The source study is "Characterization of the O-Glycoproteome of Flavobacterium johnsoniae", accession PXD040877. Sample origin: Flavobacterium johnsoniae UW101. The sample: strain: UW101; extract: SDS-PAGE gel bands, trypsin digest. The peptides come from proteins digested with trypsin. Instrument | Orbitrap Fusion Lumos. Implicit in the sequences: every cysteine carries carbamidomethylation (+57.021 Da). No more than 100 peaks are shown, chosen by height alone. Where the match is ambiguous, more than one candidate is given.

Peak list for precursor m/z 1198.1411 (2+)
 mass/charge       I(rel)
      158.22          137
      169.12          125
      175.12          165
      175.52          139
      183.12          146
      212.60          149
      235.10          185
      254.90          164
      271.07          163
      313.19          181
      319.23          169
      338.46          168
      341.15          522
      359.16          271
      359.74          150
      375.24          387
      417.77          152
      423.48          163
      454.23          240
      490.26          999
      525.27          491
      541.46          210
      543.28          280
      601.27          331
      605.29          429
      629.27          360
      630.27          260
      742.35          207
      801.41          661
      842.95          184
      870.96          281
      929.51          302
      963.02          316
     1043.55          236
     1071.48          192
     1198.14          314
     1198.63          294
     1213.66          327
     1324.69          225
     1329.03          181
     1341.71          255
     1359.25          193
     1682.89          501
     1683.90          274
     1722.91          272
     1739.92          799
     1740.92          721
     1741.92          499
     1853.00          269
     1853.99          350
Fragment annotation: 175.12 is y1, 313.19 is internal-GALA, 341.15 is b4-H2O, 359.16 is b4, 375.24 is y3, 454.23 is b5-H2O, 490.26 is y4, 525.27 is b6-H2O, 543.28 is b6, 605.29 is y5, 801.41 is y7, 929.51 is y8, 1043.55 is y9, 1198.14 is prec++, 1198.63 is prec++ 13C, 1213.66 is y11, 1324.69 is y12-NH3, 1341.71 is y12, 1682.89 is y15, 1683.90 is y15 13C, 1722.91 is y16-NH3, 1739.92 is y16, 1740.92 is y16 13C, 1741.92 is y16 13C2, 1853.00 is y17
ID: ETGALAIGPMLQGLNKPVN(+0.98)DLSR
Chance of being right: 0.99
Elemental formula: C103H175N29O34S; Error: +4.2 ppm; Explained intensity: 66%; From protein: Phosphate acetyltransferase (Fjoh_3529, A5FE25); Position in protein: 654-676; Precursor neutral mass: 2394.268 Da